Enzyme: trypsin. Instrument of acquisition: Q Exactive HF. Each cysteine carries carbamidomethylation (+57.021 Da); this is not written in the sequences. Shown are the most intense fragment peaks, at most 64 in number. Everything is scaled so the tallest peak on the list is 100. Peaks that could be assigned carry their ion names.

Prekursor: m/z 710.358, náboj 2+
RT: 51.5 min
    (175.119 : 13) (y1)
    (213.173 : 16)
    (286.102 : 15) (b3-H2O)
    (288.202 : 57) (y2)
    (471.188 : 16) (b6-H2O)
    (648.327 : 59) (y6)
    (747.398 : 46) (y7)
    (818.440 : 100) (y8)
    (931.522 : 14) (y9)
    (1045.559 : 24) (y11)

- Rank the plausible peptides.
  STDAGGIAVGTSDIR
Assignment confidence: 99%

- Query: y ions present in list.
  y1, y2, y6, y7, y8, y9 and y11.

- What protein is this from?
  Thiol reductant ABC exporter subunit CydD (cydD, A0AAD3ZZ18, Microbacterium maritypicum), residues 332 to 346; number of other genes with the same peptide: 1.

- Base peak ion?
  For m/z 818.440, the assignment is y8: the last 8 residues (AVGTSDIR), charge 1+.

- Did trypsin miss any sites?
  None.